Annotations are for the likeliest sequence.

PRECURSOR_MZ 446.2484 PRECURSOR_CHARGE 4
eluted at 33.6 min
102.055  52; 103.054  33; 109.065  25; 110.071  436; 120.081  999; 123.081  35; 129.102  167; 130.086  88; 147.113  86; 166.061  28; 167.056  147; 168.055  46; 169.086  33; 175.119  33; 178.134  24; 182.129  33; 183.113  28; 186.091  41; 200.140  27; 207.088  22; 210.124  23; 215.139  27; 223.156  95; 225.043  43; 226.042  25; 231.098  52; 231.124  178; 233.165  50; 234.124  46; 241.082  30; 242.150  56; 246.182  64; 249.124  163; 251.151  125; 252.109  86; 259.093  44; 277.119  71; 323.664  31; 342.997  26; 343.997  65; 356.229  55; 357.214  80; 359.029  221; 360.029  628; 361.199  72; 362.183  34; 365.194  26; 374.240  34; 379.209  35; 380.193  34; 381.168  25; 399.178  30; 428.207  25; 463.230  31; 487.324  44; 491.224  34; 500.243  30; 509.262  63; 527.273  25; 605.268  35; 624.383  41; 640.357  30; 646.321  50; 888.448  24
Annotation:
m/z 147.113: y1
m/z 246.182: y2
m/z 374.240: y3
m/z 487.324: y4
m/z 624.383: y5
m/z 129.102: y1-H2O
m/z 130.086: y1-NH3
m/z 356.229: y3-H2O
m/z 357.214: y3-NH3
m/z 233.165: a2
m/z 362.183: internal-ELH-H2O
m/z 365.194: internal-LHN
m/z 379.209: internal-HIQ
m/z 380.193: internal-ELH
m/z 399.178: internal-HNF
m/z 527.273: internal-HNFK
m/z 102.055: imm. E
m/z 110.071: imm. H
m/z 120.081: imm. F
Assignment: IFEELHNFKHIQVK, probability 0.90
Modified residues: none
Calculated mass: 1780.9624 Da
Cleavages seen: 5 of 13
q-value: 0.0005
Source protein: Tyrosinase copper-binding domain-containing protein (O3P69_015327, A0AAW0T6A2)
Protein positions: 656-669
Species: Scylla paramamosain
Precursor neutral mass: 1780.964 Da

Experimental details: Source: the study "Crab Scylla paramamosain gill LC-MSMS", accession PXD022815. The sample was prepared from Scylla paramamosain. Proteins were subjected to digestion with trypsin. Instrument and fragmentation method: Orbitrap Fusion Lumos, HCD.